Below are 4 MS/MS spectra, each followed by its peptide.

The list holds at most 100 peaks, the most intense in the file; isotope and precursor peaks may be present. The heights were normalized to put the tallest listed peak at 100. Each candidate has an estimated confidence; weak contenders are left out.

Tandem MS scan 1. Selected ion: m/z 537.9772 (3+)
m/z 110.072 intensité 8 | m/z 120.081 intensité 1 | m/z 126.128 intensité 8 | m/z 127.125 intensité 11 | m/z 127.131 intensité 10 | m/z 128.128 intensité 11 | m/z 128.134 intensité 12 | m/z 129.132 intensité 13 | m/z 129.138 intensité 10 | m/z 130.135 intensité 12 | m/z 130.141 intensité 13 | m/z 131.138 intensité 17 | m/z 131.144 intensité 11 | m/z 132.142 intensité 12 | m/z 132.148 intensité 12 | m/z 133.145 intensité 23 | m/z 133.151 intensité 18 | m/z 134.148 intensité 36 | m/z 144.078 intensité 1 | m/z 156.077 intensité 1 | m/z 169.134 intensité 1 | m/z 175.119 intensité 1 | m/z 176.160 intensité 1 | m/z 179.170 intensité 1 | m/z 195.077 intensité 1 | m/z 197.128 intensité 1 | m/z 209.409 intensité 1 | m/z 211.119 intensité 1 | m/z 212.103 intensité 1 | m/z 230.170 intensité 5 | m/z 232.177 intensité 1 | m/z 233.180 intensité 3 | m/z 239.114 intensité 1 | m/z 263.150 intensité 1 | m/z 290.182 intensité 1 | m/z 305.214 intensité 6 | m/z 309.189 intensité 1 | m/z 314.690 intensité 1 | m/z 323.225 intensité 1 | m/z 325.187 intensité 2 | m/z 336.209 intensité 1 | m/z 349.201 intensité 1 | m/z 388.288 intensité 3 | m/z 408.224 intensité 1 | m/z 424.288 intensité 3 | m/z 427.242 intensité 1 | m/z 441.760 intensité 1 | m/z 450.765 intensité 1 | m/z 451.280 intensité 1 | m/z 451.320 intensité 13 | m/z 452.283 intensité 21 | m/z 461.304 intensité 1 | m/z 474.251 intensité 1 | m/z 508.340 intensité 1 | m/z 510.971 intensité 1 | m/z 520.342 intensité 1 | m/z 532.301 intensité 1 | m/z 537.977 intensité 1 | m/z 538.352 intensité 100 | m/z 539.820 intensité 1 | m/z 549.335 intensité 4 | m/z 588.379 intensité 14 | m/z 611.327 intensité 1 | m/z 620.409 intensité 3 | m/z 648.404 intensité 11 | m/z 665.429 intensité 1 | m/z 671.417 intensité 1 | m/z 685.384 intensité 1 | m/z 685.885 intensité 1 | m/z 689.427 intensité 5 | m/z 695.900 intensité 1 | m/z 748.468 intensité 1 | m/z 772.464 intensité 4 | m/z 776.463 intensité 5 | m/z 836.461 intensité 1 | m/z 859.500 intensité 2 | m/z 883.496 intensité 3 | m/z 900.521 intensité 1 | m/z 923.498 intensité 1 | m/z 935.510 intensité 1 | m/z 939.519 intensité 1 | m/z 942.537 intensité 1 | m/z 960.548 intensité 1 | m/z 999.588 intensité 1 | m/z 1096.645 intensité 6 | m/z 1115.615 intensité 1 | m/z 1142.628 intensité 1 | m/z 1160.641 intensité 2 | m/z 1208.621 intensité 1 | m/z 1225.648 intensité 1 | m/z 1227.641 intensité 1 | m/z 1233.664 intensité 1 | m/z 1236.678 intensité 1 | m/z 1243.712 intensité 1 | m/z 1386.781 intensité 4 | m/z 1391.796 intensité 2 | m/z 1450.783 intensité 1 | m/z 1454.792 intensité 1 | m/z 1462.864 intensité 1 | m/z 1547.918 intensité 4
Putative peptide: [TMTpro]-FPVQM[Oxidation]THK[TMTpro]
Confidence: 99%
Annotated peaks: 134.15 is reporter, 133.15 is reporter, 452.28 is b1, 133.15 is reporter, 131.14 is reporter, 588.38 is y2, 129.13 is reporter, 130.14 is reporter, 451.32 is y1, 130.14 is reporter, 132.14 is reporter, 128.13 is reporter, 132.15 is reporter, 128.13 is reporter, 127.13 is reporter, 131.14 is reporter, 648.40 is b3, 127.13 is reporter, 129.14 is reporter, 126.13 is reporter, 110.07 is immonium H, 305.21 is cleaved tag, 1096.65 is y7-CH4SO, 776.46 is b4, 689.43 is y3, 772.46 is y4-CH4SO, 549.34 is b2, 424.29 is a1, 620.41 is a3, 1160.64 is y7, 859.50 is b5-CH4SO, 325.19 is int(PVQ), 169.13 is int(PV-CO), 960.55 is b6-CH4SO, 748.47 is a4, 197.13 is int(PV), 239.11 is int(TH), 999.59 is y6-CH4SO, 836.46 is y4, 336.21 is y3-H2O++, 211.12 is int(TH-CO), 120.08 is immonium F, 537.98 is p+++, 923.50 is b5, 900.52 is y5-CH4SO, 532.30 is y6++, 671.42 is y3-H2O, 474.25 is y5-NH3++, 1142.63 is y7-H2O

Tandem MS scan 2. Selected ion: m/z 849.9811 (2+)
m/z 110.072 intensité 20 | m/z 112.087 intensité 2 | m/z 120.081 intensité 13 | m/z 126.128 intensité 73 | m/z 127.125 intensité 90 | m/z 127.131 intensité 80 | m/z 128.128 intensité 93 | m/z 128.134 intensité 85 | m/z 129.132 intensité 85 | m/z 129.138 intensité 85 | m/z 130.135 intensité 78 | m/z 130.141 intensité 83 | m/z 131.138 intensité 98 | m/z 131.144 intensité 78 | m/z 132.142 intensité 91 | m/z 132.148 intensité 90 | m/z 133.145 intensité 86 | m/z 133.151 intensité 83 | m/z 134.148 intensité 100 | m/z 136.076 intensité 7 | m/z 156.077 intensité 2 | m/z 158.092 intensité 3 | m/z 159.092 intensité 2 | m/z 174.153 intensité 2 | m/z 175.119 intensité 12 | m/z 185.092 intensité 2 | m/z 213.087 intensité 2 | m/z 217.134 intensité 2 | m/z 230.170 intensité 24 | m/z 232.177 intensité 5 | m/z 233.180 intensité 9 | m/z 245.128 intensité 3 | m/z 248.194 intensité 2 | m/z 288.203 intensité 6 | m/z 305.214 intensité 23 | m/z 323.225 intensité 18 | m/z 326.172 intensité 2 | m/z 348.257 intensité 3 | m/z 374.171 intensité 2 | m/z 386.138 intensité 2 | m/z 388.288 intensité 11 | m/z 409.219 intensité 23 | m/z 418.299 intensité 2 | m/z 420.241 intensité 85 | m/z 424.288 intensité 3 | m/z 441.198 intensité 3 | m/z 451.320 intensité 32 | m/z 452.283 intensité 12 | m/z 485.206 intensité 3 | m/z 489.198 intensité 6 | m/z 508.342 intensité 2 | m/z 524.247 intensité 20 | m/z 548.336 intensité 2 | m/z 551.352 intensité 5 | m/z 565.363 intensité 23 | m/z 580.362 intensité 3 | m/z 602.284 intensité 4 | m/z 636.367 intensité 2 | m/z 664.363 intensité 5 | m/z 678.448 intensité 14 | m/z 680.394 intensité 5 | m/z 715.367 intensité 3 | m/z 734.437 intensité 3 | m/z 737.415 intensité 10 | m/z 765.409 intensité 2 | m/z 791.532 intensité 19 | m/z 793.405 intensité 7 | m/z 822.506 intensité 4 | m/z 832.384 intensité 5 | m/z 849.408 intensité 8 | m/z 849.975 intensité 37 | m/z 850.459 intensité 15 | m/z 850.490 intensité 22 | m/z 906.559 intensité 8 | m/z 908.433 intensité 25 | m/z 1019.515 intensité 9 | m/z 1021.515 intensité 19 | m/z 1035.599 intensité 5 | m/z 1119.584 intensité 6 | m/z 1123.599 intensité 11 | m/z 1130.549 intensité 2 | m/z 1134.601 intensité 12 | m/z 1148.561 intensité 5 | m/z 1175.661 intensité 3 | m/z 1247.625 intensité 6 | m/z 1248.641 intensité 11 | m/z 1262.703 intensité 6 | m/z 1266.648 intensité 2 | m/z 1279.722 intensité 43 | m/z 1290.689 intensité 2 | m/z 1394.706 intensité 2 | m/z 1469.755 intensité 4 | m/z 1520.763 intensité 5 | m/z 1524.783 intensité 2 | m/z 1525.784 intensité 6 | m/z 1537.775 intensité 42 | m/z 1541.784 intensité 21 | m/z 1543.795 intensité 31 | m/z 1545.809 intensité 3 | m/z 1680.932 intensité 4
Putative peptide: [TMTpro]-DPFEDLLNK[TMTpro]
Confidence: 99%
Annotated peaks: 134.15 is reporter, 131.14 is reporter, 128.13 is reporter, 132.14 is reporter, 132.15 is reporter, 127.13 is reporter, 133.15 is reporter, 129.14 is reporter, 420.24 is b1, 129.13 is reporter, 128.13 is reporter, 133.15 is reporter, 130.14 is reporter, 127.13 is reporter, 130.14 is reporter, 131.14 is reporter, 126.13 is reporter, 1279.72 is y8, 451.32 is y1, 908.43 is b5, 565.36 is y2, 305.21 is cleaved tag, 1021.52 is b6, 791.53 is y4, 678.45 is y3, 120.08 is immonium F, 1134.60 is b7, 1248.64 is b8, 906.56 is y5, 793.41 is b4, 489.20 is int(PFED), 1262.70 is y8-NH3, 664.36 is b3, 1035.60 is y6, 602.28 is int(PFEDL), 245.13 is int(PF), 715.37 is int(PFEDLL), 374.17 is int(PFE), 636.37 is a3, 217.13 is int(PF-CO), 765.41 is a4, 548.34 is y2-NH3

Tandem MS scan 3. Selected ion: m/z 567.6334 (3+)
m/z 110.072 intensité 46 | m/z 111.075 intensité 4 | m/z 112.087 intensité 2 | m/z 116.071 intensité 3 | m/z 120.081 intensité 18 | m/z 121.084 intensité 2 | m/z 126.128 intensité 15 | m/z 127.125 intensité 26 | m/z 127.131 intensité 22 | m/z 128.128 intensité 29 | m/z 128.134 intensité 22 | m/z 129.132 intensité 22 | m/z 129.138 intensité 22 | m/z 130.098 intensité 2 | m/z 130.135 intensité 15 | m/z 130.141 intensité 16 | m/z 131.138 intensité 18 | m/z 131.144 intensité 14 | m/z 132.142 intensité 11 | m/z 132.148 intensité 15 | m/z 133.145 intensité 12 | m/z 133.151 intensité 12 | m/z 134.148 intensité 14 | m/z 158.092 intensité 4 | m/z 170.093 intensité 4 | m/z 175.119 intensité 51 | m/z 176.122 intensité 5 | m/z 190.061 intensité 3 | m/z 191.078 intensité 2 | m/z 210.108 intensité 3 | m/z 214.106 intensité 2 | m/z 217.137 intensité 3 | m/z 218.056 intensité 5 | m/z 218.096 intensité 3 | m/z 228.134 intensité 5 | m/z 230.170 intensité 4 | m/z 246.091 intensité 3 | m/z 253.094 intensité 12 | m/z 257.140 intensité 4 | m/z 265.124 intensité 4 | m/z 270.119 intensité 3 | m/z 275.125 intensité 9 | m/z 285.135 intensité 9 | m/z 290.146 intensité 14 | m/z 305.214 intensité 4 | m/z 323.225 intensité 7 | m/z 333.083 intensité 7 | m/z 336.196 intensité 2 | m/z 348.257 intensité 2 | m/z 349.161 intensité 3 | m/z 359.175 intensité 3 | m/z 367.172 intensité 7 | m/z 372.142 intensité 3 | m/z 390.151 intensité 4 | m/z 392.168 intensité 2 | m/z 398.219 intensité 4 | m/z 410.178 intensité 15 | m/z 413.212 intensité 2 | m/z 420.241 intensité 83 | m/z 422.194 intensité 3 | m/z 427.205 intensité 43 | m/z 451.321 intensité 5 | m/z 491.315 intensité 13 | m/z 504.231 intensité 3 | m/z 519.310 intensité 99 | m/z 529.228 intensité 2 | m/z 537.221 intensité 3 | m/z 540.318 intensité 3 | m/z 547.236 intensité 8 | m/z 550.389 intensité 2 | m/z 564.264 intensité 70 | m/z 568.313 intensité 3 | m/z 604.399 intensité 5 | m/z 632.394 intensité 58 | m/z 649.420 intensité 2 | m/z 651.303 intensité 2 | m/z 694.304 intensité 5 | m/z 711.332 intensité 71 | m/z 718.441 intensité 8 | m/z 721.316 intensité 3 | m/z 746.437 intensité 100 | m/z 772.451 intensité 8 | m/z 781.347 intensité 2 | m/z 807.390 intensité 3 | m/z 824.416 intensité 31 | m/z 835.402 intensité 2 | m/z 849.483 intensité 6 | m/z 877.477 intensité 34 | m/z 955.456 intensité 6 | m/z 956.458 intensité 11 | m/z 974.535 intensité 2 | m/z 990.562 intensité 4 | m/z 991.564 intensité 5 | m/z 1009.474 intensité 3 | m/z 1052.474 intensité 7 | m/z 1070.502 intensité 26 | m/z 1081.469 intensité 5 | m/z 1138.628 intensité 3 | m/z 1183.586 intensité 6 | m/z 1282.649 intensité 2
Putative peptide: [TMTpro]-DVINMLFHHDR
Confidence: 99%
Annotated peaks: 746.44 is b4, 519.31 is b2, 420.24 is b1, 711.33 is y5, 564.26 is y4, 632.39 is b3, 175.12 is y1, 110.07 is immonium H, 427.21 is y3, 877.48 is b5, 824.42 is y6, 128.13 is reporter, 127.13 is reporter, 128.13 is reporter, 129.14 is reporter, 127.13 is reporter, 129.13 is reporter, 120.08 is immonium F, 131.14 is reporter, 130.14 is reporter, 126.13 is reporter, 130.14 is reporter, 132.15 is reporter, 410.18 is y3-NH3, 134.15 is reporter, 290.15 is y2, 131.14 is reporter, 491.32 is a2, 133.15 is reporter, 133.15 is reporter, 253.09 is int(HD), 132.14 is reporter, 285.14 is int(FH), 275.13 is int(HH), 547.24 is y4-NH3, 718.44 is a4, 1052.47 is y8-NH3, 849.48 is a5, 955.46 is y7, 694.30 is y5-NH3, 228.13 is int(IN), 176.12 is y1 isotope, 604.40 is a3, 305.21 is cleaved tag, 390.15 is int(HHD), 158.09 is y1-NH3, 990.56 is b6, 398.22 is int(LFH), 257.14 is int(FH-CO), 111.08 is immonium H isotope, 537.22 is int(FHHD), 422.19 is int(FHH), 246.09 is int(NM), 218.10 is int(NM-CO), 359.18 is int(INM), 807.39 is y6-NH3, 121.08 is immonium F isotope, 112.09 is immonium R-NH3, 214.11 is y3++

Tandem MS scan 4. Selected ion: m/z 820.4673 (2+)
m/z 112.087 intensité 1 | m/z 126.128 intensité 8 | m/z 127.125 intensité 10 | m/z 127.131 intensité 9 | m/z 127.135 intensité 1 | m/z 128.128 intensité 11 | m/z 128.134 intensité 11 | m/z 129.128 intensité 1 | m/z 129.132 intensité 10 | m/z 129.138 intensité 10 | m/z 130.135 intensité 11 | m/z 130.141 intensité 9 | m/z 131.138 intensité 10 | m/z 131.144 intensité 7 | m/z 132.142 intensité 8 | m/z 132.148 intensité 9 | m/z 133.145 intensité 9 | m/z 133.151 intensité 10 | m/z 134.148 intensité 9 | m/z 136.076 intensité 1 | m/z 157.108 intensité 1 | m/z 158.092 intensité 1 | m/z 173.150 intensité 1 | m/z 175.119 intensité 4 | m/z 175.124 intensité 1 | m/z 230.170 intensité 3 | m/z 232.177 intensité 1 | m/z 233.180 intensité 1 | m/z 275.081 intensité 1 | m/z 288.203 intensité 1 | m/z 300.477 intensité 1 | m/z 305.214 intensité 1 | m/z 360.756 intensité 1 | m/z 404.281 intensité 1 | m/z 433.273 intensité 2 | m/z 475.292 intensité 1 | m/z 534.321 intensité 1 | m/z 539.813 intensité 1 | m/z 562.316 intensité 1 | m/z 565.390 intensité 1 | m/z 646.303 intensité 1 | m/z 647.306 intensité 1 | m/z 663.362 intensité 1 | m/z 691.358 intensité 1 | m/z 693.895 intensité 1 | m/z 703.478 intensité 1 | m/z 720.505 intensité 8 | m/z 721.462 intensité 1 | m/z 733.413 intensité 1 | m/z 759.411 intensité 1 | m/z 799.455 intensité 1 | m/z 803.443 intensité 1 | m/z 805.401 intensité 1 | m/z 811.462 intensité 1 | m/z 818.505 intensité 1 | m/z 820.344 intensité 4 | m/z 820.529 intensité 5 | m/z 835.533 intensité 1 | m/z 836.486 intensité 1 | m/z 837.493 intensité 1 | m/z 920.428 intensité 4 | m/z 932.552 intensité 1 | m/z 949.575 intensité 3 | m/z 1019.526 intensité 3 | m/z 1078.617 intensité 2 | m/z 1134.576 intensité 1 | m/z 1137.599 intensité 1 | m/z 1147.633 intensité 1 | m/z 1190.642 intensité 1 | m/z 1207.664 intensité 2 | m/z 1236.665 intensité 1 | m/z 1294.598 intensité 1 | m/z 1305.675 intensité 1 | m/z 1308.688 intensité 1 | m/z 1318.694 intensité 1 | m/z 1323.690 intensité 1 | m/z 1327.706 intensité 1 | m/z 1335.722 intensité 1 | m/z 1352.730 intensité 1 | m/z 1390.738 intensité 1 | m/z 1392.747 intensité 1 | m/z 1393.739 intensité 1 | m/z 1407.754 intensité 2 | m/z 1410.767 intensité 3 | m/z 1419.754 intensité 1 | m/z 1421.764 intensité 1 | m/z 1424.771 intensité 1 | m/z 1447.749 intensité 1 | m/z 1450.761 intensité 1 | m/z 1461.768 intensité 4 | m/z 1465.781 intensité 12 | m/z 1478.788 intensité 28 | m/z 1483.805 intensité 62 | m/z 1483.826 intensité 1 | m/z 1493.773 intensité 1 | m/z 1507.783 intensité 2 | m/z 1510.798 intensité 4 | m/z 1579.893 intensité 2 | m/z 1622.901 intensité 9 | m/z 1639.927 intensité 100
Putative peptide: [TMTpro]-QEENDK[TMTpro]LR
Confidence: 90%
Annotated peaks: 1639.93 is p, 128.13 is reporter, 128.13 is reporter, 130.14 is reporter, 127.13 is reporter, 129.14 is reporter, 131.14 is reporter, 133.15 is reporter, 129.13 is reporter, 130.14 is reporter, 127.13 is reporter, 132.15 is reporter, 134.15 is reporter, 133.15 is reporter, 126.13 is reporter, 720.51 is y3, 132.14 is reporter, 131.14 is reporter, 175.12 is y1, 920.43 is b5, 949.58 is y5, 433.27 is b1, 1078.62 is y6, 1207.66 is y7, 811.46 is p-H2O++, 305.21 is cleaved tag, 562.32 is b2, 1352.73 is b6, 691.36 is b3, 835.53 is y4, 733.41 is b7++, 539.81 is y6++, 703.48 is y3-NH3, 818.51 is y4-NH3, 932.55 is y5-NH3, 288.20 is y2, 112.09 is immonium R-NH3, 158.09 is y1-NH3, 534.32 is a2, 475.29 is y5++, 805.40 is b4, 157.11 is y1-H2O, 129.13 is reporter, 1190.64 is y7-NH3, 127.14 is reporter, 663.36 is a3

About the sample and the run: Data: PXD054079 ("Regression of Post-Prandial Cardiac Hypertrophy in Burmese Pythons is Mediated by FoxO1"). Material from Python bivittatus was analysed. The enzyme used for digestion was trypsin. The instrument was Q Exactive HF-X. Peaks come from MaxQuant's processed lists, in which most multiply charged fragments are given as 1+.